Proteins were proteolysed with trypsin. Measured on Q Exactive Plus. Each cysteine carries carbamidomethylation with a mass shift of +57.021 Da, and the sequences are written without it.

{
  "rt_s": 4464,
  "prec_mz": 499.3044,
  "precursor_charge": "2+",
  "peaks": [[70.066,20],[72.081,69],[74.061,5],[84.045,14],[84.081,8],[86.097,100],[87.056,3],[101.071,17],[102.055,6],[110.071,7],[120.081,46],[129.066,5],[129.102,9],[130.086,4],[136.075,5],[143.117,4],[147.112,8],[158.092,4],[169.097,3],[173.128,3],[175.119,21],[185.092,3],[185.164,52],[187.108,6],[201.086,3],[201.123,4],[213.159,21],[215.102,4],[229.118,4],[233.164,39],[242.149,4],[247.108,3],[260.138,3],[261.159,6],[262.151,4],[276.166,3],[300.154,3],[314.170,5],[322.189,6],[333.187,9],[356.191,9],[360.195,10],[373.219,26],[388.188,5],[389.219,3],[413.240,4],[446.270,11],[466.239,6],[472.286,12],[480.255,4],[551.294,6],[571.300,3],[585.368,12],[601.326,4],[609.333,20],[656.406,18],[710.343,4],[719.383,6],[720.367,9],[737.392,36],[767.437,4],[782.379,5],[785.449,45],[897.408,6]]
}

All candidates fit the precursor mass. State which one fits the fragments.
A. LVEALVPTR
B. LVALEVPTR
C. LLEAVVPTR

Candidate A. The b and y ion matches total 9 for A, 7 for B and 4 for C.

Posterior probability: 99%
Ion assignments:
* 70.066 = P immonium
* 72.081 = V immonium
* 74.061 = T immonium
* 84.045 = E-H2O immonium
* 86.097 = L/I immonium
* 102.055 = E immonium
* 158.092 = y1-NH3
* 175.119 = y1
* 185.164 = a2
* 201.086 = EA internal
* 201.123 = VE-CO internal
* 213.159 = b2
* 229.118 = VE internal
* 276.166 = y2
* 300.154 = VEA internal
* 314.170 = EAL internal
* 356.191 = y3-NH3
* 373.219 = y3
* 413.240 = b4
* 472.286 = y4
* 585.368 = y5
* 656.406 = y6
* 767.437 = y7-H2O
* 785.449 = y7
Probable second peptide in the scan: FIQYLASR, charge 2, m/z 499.28; its peaks: b2 261.159, y2 262.151, y3 333.187, b3 389.219, y4 446.270, y5 609.333, y6 737.392